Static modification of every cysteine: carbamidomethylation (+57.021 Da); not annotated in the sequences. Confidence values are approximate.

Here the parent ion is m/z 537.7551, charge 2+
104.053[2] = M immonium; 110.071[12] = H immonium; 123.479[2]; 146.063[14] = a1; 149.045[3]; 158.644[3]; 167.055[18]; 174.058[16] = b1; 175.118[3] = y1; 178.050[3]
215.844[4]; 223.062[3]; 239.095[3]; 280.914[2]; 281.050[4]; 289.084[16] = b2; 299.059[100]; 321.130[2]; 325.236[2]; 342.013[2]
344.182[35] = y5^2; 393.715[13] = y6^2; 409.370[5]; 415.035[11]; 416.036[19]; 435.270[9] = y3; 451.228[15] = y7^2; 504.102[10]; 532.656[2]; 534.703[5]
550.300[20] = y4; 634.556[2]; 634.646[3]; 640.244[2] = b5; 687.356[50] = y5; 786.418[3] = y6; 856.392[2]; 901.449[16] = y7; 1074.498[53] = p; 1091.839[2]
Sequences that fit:
  (ac)-MDVHDLFR (prob. 0.99)
Mods: acetylation on the N-terminus; Monoisotopic mass: 1073.4964 Da; Share of listed intensity explained: 57%; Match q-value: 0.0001; Protein: Probable ATP-dependent RNA helicase DDX52 (DDX52, Q9Y2R4); Location: 1-8; Taxon: Homo sapiens; Residues whose order the peaks leave open: L6-F7

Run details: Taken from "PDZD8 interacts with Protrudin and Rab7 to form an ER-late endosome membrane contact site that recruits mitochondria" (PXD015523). Sample: Homo sapiens. Experimental condition: strain: HCT116; material: cells; treatment: DSP crosslinking; extract: immunoprecipitation, on-bead tryptic digest. Enzyme: trypsin. The data come from Q Exactive Plus. Charge deconvolution was applied to those fragments whose charge was readable.